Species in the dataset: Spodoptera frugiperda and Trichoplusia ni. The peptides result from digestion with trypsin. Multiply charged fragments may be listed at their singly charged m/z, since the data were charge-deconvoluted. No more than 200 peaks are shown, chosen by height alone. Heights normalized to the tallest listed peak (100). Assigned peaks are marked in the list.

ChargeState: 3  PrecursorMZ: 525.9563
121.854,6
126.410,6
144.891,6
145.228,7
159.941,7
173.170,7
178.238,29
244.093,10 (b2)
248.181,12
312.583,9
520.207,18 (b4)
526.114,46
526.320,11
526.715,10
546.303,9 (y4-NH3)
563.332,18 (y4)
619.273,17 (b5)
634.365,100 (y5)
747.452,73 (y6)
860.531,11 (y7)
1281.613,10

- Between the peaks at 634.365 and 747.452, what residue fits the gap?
  For a gap of 113.087, the match is leucine or isoleucine (L/I), with residue mass 113.084.

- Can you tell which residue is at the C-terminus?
  R (arginine).

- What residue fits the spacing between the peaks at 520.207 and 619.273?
  Here the gap is 99.066, a match for valine (V) with its residue mass of 99.068.

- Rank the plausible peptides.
  1) NEFEVPIIAQFIR - 99%